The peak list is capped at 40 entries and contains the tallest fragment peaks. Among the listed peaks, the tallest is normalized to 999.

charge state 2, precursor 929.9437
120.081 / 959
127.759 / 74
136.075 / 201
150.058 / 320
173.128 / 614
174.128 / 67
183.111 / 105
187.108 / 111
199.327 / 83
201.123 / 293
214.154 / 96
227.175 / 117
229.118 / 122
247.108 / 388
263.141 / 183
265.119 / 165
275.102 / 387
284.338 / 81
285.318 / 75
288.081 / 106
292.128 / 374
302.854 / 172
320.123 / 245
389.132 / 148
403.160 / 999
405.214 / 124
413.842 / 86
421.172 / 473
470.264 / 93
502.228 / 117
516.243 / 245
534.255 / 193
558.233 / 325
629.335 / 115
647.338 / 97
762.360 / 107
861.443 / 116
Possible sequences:
* EYQLLDVTDDGFLSLM, 90%
Chemical formula: C83H127N17O29S
Monoisotopic mass: 1857.8706 Da
Precursor mass error: +1.2 ppm
Bonds covered: 6 of 15
Peptide ends: one end was not made by the enzyme
Residues the ladder does not order: E1-Q3, V7-S14
What each peak is: 120.081: imm. F | 136.075: imm. Y | 150.058: y1 | 173.128: int VT-28 | 183.111: int VT-18 | 201.123: int VT | 227.175: int LL | 229.118: int LD | 263.141: y2 | 265.119: a2 | 275.102: b2-18 | 288.081: int DDG | 292.128: int YQ | 320.123: int DGF | 389.132: int TDDG | 403.160: b3-18 | 405.214: int YQL | 421.172: b3 | 516.243: b4-18 | 534.255: b4 | 647.338: b5 | 762.360: b6

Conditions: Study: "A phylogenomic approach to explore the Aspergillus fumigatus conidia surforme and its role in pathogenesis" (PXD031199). Experimental condition: material: conidial surface peptides (trypsin shaving); medium: potato dextrose agar. Protein cleavage by trypsin. The measurements were made on Q Exactive HF.